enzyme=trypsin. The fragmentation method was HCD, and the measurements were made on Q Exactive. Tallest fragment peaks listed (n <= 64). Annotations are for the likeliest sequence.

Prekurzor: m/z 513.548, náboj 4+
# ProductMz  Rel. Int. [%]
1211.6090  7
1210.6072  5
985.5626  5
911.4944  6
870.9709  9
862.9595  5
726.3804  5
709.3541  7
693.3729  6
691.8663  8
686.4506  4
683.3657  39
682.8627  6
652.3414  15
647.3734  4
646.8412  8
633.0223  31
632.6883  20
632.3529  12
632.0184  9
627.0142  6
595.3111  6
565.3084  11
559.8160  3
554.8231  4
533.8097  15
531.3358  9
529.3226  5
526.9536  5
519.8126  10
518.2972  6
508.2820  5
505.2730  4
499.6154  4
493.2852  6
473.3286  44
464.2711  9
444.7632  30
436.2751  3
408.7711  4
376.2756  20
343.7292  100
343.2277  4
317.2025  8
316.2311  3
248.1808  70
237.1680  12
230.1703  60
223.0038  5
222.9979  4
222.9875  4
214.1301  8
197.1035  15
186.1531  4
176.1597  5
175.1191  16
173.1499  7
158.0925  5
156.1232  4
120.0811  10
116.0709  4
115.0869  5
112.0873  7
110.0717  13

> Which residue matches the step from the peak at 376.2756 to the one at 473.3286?
Between the peaks lies a gap of 97.0530, matching proline (P), for which the residue mass is 97.0528.

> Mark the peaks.
imm R-NH3 (112.09) | imm F (120.08) | GR internal (214.13) | tag ion (230.17) | y2++ (237.17) | b1 (317.20) | y4++ (343.73) | y1 (376.28) | a2 (436.28) | y6++ (444.76) | b2 (464.27) | y2 (473.33) | y7++ (493.29) | b10+++ (526.95) | b5++ (533.81) | b3 (595.31) | b8++ (683.37) | y4 (686.45) | b4 (709.35) | y7 (985.56)

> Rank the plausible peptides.
(tmt)-SFMNK(tmt)PSDGRPK(tmt)
Match confidence: 99%